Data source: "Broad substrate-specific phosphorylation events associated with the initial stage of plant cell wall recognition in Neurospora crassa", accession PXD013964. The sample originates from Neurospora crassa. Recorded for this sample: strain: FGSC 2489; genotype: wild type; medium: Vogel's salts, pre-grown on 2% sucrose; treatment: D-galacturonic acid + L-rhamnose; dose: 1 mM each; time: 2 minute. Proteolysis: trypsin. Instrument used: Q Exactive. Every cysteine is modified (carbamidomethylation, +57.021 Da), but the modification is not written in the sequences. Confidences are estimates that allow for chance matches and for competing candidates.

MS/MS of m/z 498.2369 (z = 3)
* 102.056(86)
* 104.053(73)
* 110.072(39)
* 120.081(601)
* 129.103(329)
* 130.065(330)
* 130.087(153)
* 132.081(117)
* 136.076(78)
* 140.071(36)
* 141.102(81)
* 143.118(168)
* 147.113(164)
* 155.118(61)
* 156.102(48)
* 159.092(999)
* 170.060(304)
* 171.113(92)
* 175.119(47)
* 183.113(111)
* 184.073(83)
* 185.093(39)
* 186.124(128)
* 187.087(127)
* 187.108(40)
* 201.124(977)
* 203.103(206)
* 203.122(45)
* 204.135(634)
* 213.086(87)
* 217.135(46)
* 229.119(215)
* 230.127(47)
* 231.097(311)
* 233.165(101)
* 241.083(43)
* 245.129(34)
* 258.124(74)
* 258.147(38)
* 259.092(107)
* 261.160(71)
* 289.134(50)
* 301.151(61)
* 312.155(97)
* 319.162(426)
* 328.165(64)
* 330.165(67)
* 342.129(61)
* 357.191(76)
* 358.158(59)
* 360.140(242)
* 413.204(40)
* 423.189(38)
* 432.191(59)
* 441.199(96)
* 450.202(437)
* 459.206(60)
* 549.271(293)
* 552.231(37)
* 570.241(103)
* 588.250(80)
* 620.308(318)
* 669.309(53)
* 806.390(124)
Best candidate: DLTEEVWAVMDGK - 99%
Mods: none
Precursor mass error: -1.8 ppm
Stretches of unproven order: D1-L2
Assigned peaks: imm(W) 159.092; a2 201.124; y2 204.135; y4 450.202; y3 319.162; y1-H2O 129.103; y6 620.308; int. TE 231.097; y5 549.271; int. TEE 360.140; b2 229.119; int. TE-CO 203.103; int. AV-CO 143.118; y1 147.113; y1-NH3 130.087; y2-H2O 186.124; y7 806.390; int. EE 259.092; b5-H2O 570.241; b3-H2O 312.155; b4-H2O 441.199; int. AV 171.113; int. TE-H2O 213.086; imm(E) 102.056; b5 588.250; int. VWA 357.191; int. WA 258.124; imm(M) 104.053; b3 330.165; int. TEE-H2O 342.129; y3-H2O 301.151; b4 459.206; y4-H2O 432.191; b6-H2O 669.309; int. WA-CO 230.127; int. EE-H2O 241.083; y2-NH3 187.108